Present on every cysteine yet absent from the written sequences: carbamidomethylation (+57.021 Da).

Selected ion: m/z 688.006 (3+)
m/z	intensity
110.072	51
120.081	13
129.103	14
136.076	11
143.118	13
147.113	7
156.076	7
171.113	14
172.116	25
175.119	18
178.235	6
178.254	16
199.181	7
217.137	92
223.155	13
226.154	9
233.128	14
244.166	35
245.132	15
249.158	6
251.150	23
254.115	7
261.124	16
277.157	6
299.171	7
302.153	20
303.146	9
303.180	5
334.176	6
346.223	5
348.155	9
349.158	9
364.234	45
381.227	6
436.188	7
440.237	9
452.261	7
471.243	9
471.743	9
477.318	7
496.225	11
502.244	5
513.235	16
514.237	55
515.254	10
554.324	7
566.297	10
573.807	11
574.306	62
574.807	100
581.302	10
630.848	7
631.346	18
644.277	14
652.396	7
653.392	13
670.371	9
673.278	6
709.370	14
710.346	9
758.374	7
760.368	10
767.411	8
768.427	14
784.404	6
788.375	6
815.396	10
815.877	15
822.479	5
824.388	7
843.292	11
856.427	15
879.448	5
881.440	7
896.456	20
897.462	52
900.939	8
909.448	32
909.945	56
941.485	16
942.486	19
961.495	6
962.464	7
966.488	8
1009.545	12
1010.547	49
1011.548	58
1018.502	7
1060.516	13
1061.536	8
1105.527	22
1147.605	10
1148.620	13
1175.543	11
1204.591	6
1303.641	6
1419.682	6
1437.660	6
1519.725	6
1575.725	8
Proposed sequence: MIGLQTDKDGFFQEAHPK
ID confidence: 0.99
Also possible: none found
Modified residues: none | Chemical formula: C92H140N24O28S | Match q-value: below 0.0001 | Observed mass: 2060.996 Da | Residues the ladder does not order: M1-I2, T6-D7
Fragment annotation: 110.072 (imm(H)) | 120.081 (imm(F)) | 129.103 (y1-H2O+) | 147.113 (y1+) | 217.137 (a2+) | 226.154 (y2-H2O+) | 244.166 (y2+) | 245.132 (b2+) | 299.171 (internal-GLQ) | 302.153 (b3+) | 381.227 (y3+) | 452.261 (y4+) | 502.244 (y8++) | 581.302 (y5+) | 709.370 (y6+) | 760.368 (y13++) | 815.396 (y14-H2O++) | 815.877 (y14-NH3++) | 824.388 (y14++) | 856.427 (y7+) | 900.939 (b16-H2O++) | 909.448 (y16++) | 909.945 (b16++) | 1060.516 (y9+) | 1175.543 (y10+) | 1303.641 (y11+) | 1519.725 (y13+)
Apparently also in the isolation window: VAVSGGFLEAGPDR, charge 2, m/z 687.86; its peaks: 171.113 (b2+) | 175.119 (y1+) | 515.254 (y5+) | 1018.502 (y10+) | 1105.527 (y11+) | 1204.591 (y12+)

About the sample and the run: The sample was taken from Moorella thermoacetica ATCC 39073. Conditions of this sample: strain: ATCC 39073. Proteins were cut into peptides with trypsin. Spectra were recorded on Orbitrap Fusion Lumos using HCD fragmentation.